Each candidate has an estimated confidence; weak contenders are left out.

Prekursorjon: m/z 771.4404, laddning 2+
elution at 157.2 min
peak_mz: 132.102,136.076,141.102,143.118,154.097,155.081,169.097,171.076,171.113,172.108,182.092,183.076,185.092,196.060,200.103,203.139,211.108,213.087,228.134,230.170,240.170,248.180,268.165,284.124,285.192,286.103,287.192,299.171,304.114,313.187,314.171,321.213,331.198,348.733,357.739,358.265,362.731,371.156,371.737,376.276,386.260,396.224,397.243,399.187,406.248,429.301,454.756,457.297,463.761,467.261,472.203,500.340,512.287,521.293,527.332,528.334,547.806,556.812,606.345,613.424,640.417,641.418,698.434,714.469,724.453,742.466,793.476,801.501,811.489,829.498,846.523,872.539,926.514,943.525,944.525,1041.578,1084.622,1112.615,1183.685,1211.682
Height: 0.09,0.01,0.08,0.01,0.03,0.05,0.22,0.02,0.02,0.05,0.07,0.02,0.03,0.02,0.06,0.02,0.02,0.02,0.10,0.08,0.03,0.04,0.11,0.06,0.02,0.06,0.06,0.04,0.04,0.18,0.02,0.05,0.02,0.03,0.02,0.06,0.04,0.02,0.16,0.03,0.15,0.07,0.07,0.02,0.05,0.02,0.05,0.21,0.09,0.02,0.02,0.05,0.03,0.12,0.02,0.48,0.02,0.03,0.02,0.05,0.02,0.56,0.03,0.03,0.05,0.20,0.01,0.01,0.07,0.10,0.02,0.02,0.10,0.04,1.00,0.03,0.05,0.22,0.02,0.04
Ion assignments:
m/z 132.102: y1
m/z 141.102: int. PA-CO
m/z 143.118: int. VA-CO
m/z 169.097: int. PA
m/z 171.113: int. VA
m/z 172.108: int. QA-CO
m/z 185.092: int. DP-CO
m/z 200.103: int. QA
m/z 203.139: y2
m/z 213.087: int. DP
m/z 228.134: int. VQ
m/z 230.170: intact tag
m/z 268.165: int. PAV
m/z 284.124: int. DPA
m/z 286.103: int. TSD-H2O
m/z 287.192: b1
m/z 299.171: int. AVQ
m/z 304.114: int. TSD
m/z 313.187: y3-H2O
m/z 314.171: y3-NH3
m/z 331.198: y3
m/z 358.265: a2
m/z 371.156: int. SDPA
m/z 386.260: b2
m/z 396.224: int. PAVQ
m/z 429.301: a3
m/z 457.297: b3
m/z 467.261: int. PAVQA
m/z 500.340: a4
m/z 528.334: b4
m/z 613.424: a5
m/z 641.418: b5
m/z 714.469: a6
m/z 724.453: b6-H2O
m/z 742.466: b6
m/z 801.501: a7
m/z 811.489: b7-H2O
m/z 829.498: b7
m/z 926.514: b8-H2O
m/z 944.525: b8
m/z 1041.578: b9
m/z 1084.622: a10
m/z 1112.615: b10
m/z 1183.685: a11
m/z 1211.682: b11
Peptide matches: {"[TMT6plex]-GVAALTSDPAVQAI": 0.99}
PTMs: a TMT 6/10/11-plex tag on the N-terminus; Theoretical neutral mass: 1540.8664 Da; Precursor mass error: -0.1 ppm; Share of listed intensity explained: 79%; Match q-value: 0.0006; Specificity: one end was not made by the enzyme; Order not shown by the fragments: none

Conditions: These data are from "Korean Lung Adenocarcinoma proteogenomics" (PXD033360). Material from Homo sapiens was analysed. Sample details: material: lung tissue; clinical group: never-smoker lung adenocarcinoma without EGFR or ALK alteration; extract: tryptic peptides, high-pH reversed-phase fraction, global proteome; fraction: 10. Proteolysis was carried out with trypsin. MS instrument: Q Exactive | fragmentation: HCD.